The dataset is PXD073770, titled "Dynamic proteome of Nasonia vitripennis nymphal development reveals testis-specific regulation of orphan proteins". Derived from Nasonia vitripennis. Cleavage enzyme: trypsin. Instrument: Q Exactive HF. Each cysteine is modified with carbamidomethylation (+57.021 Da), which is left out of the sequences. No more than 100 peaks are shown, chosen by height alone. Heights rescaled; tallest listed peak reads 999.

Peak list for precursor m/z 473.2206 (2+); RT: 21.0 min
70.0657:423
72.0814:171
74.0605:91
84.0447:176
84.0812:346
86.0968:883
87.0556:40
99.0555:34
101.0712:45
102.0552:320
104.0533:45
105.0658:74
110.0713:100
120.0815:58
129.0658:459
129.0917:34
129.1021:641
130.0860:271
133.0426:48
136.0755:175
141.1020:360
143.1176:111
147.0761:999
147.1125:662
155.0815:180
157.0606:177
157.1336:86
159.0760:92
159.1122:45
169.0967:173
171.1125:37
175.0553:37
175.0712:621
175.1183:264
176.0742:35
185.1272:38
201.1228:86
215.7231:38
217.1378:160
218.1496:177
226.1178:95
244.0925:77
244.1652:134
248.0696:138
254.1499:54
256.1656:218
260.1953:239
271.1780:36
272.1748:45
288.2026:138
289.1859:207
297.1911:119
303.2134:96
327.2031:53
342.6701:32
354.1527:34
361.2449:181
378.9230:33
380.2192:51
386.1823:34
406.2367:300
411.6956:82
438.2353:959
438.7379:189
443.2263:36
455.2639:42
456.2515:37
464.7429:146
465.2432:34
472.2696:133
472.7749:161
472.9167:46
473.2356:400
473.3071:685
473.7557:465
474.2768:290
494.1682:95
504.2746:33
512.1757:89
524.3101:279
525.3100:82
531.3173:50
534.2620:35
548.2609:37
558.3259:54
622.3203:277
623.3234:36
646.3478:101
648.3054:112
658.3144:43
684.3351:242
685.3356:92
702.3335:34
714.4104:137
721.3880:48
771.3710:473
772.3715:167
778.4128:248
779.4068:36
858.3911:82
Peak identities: 147.1125 [y1], 260.1953 [y2], 361.2449 [y3], 524.3101 [y4], 684.3351 [y5], 342.6701 [y5^2], 771.3710 [y6], 386.1823 [y6^2], 858.3911 [y7], 175.0712 [b2], 129.1021 [y1-H2O], 130.0860 [y1-NH3], 157.0606 [b2-H2O], 244.0925 [b3-H2O], 147.0761 [a2], 512.1757 [int(SCYT)], 74.0605 [immonium T], 84.0812 [immonium K-NH3], 86.0968 [immonium L/I], 133.0426 [immonium C(cam)], 136.0755 [immonium Y], 176.0742 [b2 M+1], 525.3100 [y4 M+1], 685.3356 [y5 M+1], 772.3715 [y6 M+1]
Possible identities: {"SSSCYTLK": "almost certain, 99%"}
Theoretical neutral mass: 944.4273 Da | Precursor mass error: -0.7 ppm | Backbone bonds with an ion: 7 of 7 | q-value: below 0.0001 | Protein's organism: Nasonia vitripennis | Measured neutral mass: 944.427 Da | Stretches of unproven order: none
Looks chimeric with: APGVSQM(ox)LK, charge 2, m/z 473.75; its peaks: 169.0967 [b2], 226.1178 [b3], 622.3203 [y5], 721.3880 [y6], 778.4128 [y7]